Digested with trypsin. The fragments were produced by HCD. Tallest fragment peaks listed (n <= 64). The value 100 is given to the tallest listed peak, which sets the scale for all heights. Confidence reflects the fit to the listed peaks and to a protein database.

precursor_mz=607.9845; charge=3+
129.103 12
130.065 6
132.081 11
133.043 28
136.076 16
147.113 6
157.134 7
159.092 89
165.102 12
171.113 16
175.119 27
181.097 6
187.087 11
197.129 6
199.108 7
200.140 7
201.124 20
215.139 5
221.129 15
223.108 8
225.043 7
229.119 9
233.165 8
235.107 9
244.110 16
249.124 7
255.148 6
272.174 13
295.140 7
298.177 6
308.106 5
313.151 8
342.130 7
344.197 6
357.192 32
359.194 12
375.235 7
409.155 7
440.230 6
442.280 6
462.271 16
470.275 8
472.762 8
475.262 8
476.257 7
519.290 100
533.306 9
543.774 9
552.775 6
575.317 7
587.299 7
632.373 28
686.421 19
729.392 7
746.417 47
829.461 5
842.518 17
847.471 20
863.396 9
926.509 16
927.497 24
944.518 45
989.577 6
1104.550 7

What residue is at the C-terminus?
Arginine (R)

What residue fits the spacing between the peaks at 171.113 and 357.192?
The spacing of 186.079 matches tryptophan (W), whose residue mass is 186.079.

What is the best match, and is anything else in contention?
* LGWLTFC[Carbamidomethyl]PTNLGSTVR: confident, 99%

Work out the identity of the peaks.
[(133.04, "imm(C(cam))"), (159.09, "imm(W)"), (171.11, "b2"), (175.12, "y1"), (181.10, "internal PT-H2O"), (197.13, "internal LT-H2O"), (199.11, "internal PT"), (201.12, "internal TV"), (215.14, "internal LT"), (221.13, "internal TF-CO"), (244.11, "internal GW"), (249.12, "internal TF"), (295.14, "internal PTN-H2O"), (308.11, "internal FC[Carbamidomethyl]"), (313.15, "internal PTN"), (357.19, "b3"), (359.19, "internal LGST"), (375.24, "y3"), (409.16, "internal TFC[Carbamidomethyl]"), (442.28, "a4"), (462.27, "y4"), (470.28, "b4"), (472.76, "y9++"), (519.29, "y5"), (543.77, "y10-H2O++"), (552.78, "y10++"), (632.37, "y6"), (729.39, "y7-NH3"), (746.42, "y7"), (829.46, "y8-H2O"), (847.47, "y8"), (926.51, "y9-H2O"), (927.50, "y9-NH3"), (944.52, "y9"), (1104.55, "y10")]

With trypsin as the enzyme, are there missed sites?
Zero missed sites.

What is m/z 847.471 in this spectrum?
At m/z 847.471: y8, corresponding to the last 8 residues (TNLGSTVR), charge 1+.